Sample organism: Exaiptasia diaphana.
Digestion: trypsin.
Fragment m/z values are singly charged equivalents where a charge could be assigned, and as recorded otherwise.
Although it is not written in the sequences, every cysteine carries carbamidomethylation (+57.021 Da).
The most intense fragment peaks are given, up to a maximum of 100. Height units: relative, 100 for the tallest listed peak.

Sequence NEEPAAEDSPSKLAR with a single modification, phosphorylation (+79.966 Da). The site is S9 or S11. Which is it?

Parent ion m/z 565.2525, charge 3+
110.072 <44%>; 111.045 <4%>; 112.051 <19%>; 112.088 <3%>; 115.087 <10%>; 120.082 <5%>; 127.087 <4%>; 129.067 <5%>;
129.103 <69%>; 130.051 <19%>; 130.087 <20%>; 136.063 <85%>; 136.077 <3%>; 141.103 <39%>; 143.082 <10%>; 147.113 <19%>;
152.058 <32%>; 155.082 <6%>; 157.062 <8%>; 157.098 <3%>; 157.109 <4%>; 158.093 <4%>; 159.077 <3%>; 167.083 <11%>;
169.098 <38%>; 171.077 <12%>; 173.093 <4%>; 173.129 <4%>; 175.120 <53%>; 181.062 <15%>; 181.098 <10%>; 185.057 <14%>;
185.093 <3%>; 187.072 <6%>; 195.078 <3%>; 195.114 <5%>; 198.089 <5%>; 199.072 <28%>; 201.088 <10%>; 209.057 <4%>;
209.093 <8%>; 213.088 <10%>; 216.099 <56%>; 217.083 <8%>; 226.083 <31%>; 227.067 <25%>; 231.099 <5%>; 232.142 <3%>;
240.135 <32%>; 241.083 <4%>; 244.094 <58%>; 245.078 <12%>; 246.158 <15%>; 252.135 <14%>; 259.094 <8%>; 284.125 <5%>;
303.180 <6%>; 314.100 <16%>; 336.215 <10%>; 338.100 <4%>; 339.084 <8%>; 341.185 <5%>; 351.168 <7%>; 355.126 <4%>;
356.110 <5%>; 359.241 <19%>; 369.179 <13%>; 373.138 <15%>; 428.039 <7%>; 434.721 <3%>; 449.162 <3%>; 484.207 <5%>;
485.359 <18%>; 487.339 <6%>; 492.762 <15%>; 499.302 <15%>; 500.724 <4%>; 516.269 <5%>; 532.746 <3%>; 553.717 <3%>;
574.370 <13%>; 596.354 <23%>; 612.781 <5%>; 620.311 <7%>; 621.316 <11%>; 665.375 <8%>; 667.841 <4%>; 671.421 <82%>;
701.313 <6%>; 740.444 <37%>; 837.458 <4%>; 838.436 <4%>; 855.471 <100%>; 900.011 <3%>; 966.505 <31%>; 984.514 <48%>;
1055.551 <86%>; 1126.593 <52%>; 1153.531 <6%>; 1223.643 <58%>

The site turns out to be S9: NEEPAAEDS[Phospho]PSKLAR. The observation of y6²⁺ at 336.215, y5 at 574.370 and y6 at 671.421 is consistent with S9 and inconsistent with S11.

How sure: firm, 99%
Fragment ions:
mz,ion
175.120,y1
246.158,y2
359.241,y3
487.339,y4
574.370,y5
671.421,y6
336.215,y6²⁺
1153.531,y10
244.094,b2
373.138,b3
157.109,y1-H2O
158.093,y1-NH3
740.444,y7-H3PO4
855.471,y8-H3PO4
984.514,y9-H3PO4
492.762,y9-H3PO4²⁺
532.746,y9-H2O²⁺
1055.551,y10-H3PO4
1126.593,y11-H3PO4
1223.643,y12-H3PO4
226.083,b2-H2O
227.067,b2-NH3
355.126,b3-H2O
356.110,b3-NH3
216.099,a2
115.087,int AA-CO
141.103,int PA-CO
143.082,int AA
157.098,int PS-CO
167.083,int PS-H2O
169.098,int PA
173.093,int AE-CO
185.093,int PS
201.088,int AE
217.083,int ED-CO
231.099,int EE-CO
240.135,int PAA
241.083,int EE-H2O
245.078,int ED
259.094,int EE
369.179,int EPAA
484.207,int PAAED
112.088,imm R-NH3